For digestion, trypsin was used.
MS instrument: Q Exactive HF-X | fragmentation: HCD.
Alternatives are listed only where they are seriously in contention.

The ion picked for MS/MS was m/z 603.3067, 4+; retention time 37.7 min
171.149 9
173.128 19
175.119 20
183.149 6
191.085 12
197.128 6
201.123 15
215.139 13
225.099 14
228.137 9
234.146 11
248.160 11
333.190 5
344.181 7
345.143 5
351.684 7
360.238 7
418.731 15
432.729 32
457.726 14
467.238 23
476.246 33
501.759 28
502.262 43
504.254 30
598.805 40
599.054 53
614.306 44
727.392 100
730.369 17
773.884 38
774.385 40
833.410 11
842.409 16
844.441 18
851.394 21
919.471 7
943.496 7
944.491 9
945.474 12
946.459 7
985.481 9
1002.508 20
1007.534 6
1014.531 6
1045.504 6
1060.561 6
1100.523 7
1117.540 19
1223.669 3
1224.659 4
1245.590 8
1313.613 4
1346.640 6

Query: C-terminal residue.
The residue is lysine (K).

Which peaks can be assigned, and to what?
234.146 -> y2 | 502.262 -> y5 | 844.441 -> y7 | 1002.508 -> y9 | 501.759 -> y9²⁺ | 1117.540 -> y10 | 1245.590 -> y11 | 1346.640 -> y12 | 730.369 -> y13²⁺ | 773.884 -> y14²⁺ | 842.409 -> y15²⁺ | 614.306 -> b5 | 727.392 -> b6 | 432.729 -> b7²⁺ | 476.246 -> b8²⁺ | 985.481 -> y9-NH3 | 1100.523 -> y10-NH3 | 833.410 -> y15-H2O²⁺ | 467.238 -> b8-H2O²⁺ | 946.459 -> b16-NH3²⁺ | 598.805 -> p-H2O⁴⁺ | 599.054 -> p-NH3⁴⁺ | 173.128 -> int. SL-CO | 197.128 -> int. LT-H2O | 201.123 -> int. SL | 215.139 -> int. LT | 225.099 -> int. HS | 345.143 -> int. TQD | 774.385 -> y14²⁺ iso1

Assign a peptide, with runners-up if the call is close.
1. QRTPMLHSLTQDGTWRPGNSK, 0.98

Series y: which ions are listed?
y2, y5, y7, y9, y10, y11, y12, y13, y14 and y15.

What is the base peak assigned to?
The peak at m/z 727.392 comes from b6, that is, the first 6 residues (QRTPML), charge 1+.

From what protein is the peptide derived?
Protein Shroom2 (Shroom2, A2ALU4), residues 604 to 624.